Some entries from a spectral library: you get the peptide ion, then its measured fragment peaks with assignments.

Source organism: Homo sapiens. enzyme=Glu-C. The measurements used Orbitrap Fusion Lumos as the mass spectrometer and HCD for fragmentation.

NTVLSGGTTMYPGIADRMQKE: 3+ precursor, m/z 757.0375
mass=110.071 h=63
mass=120.081 h=66
mass=129.102 h=399
mass=130.050 h=36 assignment=y(1)-H2O
mass=136.076 h=278 assignment=imm. Y
mass=143.081 h=63
mass=148.060 h=157 assignment=y(1)
mass=171.077 h=63
mass=173.128 h=126 assignment=internal TV-CO
mass=178.251 h=166
mass=178.260 h=142
mass=183.149 h=36
mass=185.165 h=56 assignment=internal VL-CO
mass=188.103 h=146 assignment=a(2)
mass=198.087 h=194 assignment=b(2)-H2O
mass=201.123 h=88 assignment=internal TV
mass=213.160 h=36 assignment=internal VL
mass=216.098 h=329 assignment=b(2)
mass=226.155 h=37
mass=240.135 h=40
mass=245.077 h=36
mass=245.113 h=59
mass=258.109 h=36
mass=259.093 h=58
mass=261.145 h=51
mass=263.088 h=65
mass=269.161 h=57
mass=270.145 h=47
mass=271.141 h=36
mass=272.176 h=94
mass=276.156 h=73 assignment=y(2)
mass=285.120 h=55
mass=286.140 h=176
mass=287.172 h=78 assignment=a(3)
mass=297.156 h=273 assignment=b(3)-H2O
mass=299.138 h=37
mass=311.124 h=59
mass=315.167 h=266 assignment=b(3)
mass=352.133 h=78
mass=357.178 h=43 assignment=internal GIAD
mass=386.166 h=44
mass=398.204 h=42
mass=428.251 h=49 assignment=b(4)
mass=499.197 h=41
mass=517.208 h=65
mass=572.794 h=107 assignment=y(10)^2+
mass=626.856 h=38
mass=642.409 h=83
mass=654.327 h=50 assignment=y(11)^2+
mass=662.261 h=45
mass=666.865 h=87
mass=667.116 h=123
mass=667.365 h=141
mass=680.274 h=60
mass=682.913 h=55
mass=683.163 h=59
mass=683.401 h=35
mass=691.357 h=67 assignment=y(5)
mass=754.560 h=66
mass=768.946 h=35
mass=770.373 h=45 assignment=y(13)^2+
mass=789.641 h=60
mass=806.385 h=36 assignment=y(6)
mass=818.149 h=66
mass=826.453 h=40
mass=844.490 h=38
mass=849.401 h=52 assignment=y(15)^2+
mass=877.421 h=140 assignment=y(7)
mass=878.419 h=165
mass=880.179 h=37
mass=890.478 h=41
mass=892.442 h=38
mass=912.424 h=43 assignment=y(17)-H2O^2+
mass=918.188 h=50
mass=919.407 h=56
mass=921.430 h=237 assignment=y(17)^2+
mass=946.416 h=103
mass=954.997 h=171
mass=961.204 h=62
mass=969.465 h=56 assignment=y(18)-NH3^2+
mass=972.545 h=50
mass=977.972 h=183 assignment=y(18)^2+
mass=978.474 h=250 assignment=y(18)^2+ isotope
mass=990.523 h=51
mass=997.525 h=163
mass=1003.460 h=39
mass=1004.533 h=77
mass=1027.513 h=71 assignment=y(19)^2+
mass=1043.584 h=107
mass=1047.529 h=63 assignment=y(9)
mass=1062.042 h=42
mass=1114.623 h=207
mass=1127.554 h=36 assignment=y(10)-NH3
mass=1144.579 h=999 assignment=y(10)
mass=1203.561 h=44
mass=1227.709 h=40
mass=1239.658 h=48
mass=1307.641 h=222 assignment=y(11)
mass=1438.685 h=65 assignment=y(12)
mass=1539.728 h=39 assignment=y(13)
Assignment confidence: 99%